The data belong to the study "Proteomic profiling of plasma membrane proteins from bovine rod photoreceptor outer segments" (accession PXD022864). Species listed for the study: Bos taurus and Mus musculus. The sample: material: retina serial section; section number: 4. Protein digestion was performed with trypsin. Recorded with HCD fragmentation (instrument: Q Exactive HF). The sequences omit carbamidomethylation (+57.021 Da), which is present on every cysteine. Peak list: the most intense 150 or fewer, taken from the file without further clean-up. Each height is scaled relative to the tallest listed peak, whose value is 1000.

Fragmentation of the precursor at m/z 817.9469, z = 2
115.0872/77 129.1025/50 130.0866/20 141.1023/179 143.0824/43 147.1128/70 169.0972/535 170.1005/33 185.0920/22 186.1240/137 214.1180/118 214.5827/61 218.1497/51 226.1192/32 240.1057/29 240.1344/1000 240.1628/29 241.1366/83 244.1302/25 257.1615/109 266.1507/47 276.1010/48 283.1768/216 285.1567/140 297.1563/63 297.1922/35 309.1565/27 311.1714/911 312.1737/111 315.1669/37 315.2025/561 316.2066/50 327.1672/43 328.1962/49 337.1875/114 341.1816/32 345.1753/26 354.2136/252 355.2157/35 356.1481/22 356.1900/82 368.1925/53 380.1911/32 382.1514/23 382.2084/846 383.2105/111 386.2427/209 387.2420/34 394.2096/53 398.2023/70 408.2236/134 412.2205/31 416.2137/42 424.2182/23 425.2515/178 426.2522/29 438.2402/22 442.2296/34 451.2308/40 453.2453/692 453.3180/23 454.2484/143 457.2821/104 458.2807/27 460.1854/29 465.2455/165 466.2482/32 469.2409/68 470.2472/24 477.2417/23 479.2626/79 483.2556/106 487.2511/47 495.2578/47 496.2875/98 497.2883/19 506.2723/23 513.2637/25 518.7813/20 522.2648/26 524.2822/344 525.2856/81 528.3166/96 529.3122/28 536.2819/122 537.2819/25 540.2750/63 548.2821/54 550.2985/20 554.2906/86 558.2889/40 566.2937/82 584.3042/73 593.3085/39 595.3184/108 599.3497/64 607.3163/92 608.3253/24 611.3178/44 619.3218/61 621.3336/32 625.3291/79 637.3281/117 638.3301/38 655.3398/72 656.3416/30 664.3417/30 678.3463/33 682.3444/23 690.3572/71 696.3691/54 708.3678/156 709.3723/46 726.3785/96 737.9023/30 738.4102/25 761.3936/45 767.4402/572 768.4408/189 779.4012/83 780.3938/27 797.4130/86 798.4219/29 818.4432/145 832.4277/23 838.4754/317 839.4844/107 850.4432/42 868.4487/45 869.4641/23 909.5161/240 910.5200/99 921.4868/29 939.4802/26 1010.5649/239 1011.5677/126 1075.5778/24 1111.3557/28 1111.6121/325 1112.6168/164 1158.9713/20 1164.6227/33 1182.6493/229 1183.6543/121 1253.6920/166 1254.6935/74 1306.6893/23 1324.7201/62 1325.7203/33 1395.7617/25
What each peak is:
147.1128 y(1) +K
218.1497 y(2) +A
315.2025 y(3) +P
386.2427 y(4) +A
457.2821 y(5) +A
528.3166 y(6) +A
599.3497 y(7) +A
767.4402 y(9) +PA
838.4754 y(10) +A
909.5161 y(11) +A
1010.5649 y(12) +T
1111.6121 y(13) +T
1182.6493 y(14) +A
1253.6920 y(15) +A
1324.7201 y(16) +A
1395.7617 y(17) +A
143.0824 b(2) +AA
240.1344 b(3) +P
311.1714 b(4) +A
382.2084 b(5) +A
453.2453 b(6) +A
524.2822 b(7) +A
625.3291 b(8) +T
726.3785 b(9) +T
797.4130 b(10) +A
868.4487 b(11) +A
129.1025 y(1)-H2O
130.0866 y(1)-NH3
297.1922 y(3)-H2O
737.9023 y(18)-H2O++
506.2723 b(7)-H2O
607.3163 b(8)-H2O
708.3678 b(9)-H2O
779.4012 b(10)-H2O
850.4432 b(11)-H2O
115.0872 a(2)
283.1768 a(4)
354.2136 a(5)
425.2515 a(6)
496.2875 a(7)
141.1023 internal AP-CO
169.0972 internal AP
214.1180 internal AAA
226.1192 internal AAT-H2O
244.1302 internal AAT
285.1567 internal AAAA
315.1669 internal AAAT
341.1816 internal TAAP
345.1753 internal AATT
483.2556 internal PAAAAT
170.1005 internal AP iso1
241.1366 b(3) iso1
312.1737 b(4) iso1
316.2066 y(3) iso1
355.2157 a(5) iso1
383.2105 b(5) iso1
426.2522 a(6) iso1
454.2484 b(6) iso1
497.2883 a(7) iso1
525.2856 b(7) iso1
608.3253 b(8)-H2O iso1
709.3723 b(9)-H2O iso1
738.4102 y(18)-H2O++ iso1
768.4408 y(9) iso1
798.4219 b(10) iso1
839.4844 y(10) iso1
910.5200 y(11) iso1
1011.5677 y(12) iso1
1112.6168 y(13) iso1
1183.6543 y(14) iso1
1254.6935 y(15) iso1
1325.7203 y(16) iso1
Call: AAPAAAATTAAPAAAAAPAK, probability 99%
Mods: none
Chemical formula: C71H119N21O23
Mass error: +0.3 ppm
Explained intensity: 75%
Backbone bonds with an ion: 17 of 19
Species: Mus musculus
Cleavage: one end was not made by the enzyme
Residues the ladder does not order: P12-A13